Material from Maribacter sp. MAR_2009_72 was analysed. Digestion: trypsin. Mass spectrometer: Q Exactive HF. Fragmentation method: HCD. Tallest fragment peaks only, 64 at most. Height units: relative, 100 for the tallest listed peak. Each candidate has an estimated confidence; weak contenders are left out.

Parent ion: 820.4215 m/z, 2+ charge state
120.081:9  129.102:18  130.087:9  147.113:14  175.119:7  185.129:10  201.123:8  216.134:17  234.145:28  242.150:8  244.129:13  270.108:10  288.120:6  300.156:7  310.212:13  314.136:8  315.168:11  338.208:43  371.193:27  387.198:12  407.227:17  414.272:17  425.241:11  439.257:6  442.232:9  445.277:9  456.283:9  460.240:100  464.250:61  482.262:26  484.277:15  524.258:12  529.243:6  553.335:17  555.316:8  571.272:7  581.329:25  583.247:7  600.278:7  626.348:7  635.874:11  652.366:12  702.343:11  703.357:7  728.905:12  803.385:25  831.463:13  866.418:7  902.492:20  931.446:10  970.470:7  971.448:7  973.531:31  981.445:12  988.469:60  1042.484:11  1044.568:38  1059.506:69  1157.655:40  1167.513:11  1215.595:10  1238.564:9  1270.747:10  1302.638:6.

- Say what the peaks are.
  {"129.102": "y1-H2O", "130.087": "y1-NH3", "147.113": "y1", "201.123": "internal IS", "216.134": "y2-H2O", "234.145": "y2", "244.129": "internal SGV", "310.212": "a3", "314.136": "internal PES", "315.168": "internal SGVA", "338.208": "b3", "407.227": "b4-H2O", "425.241": "b4", "442.232": "y4-H2O", "460.240": "y4", "464.250": "b5-H2O", "482.262": "b5", "553.335": "a6", "571.272": "y5-NH3", "581.329": "b6", "652.366": "b7", "702.343": "y6", "803.385": "y7", "931.446": "y8", "970.470": "y9-H2O", "971.448": "y9-NH3", "988.469": "y9", "1042.484": "y10-NH3", "1059.506": "y10", "1215.595": "y12", "1302.638": "y13"}

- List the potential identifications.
  [Gln->pyro-Glu]-QLISGVAGQTNQPESK (confidence 0.99)
Further peaks fit a co-eluting peptide: LAGEILAAAKEEGAAVK (2+), giving b2 185.129, b3 242.150, b4 371.193, y5 445.277, b5 484.277, y7 703.357, y9 902.492, y10 973.531, y11 1044.568, y12 1157.655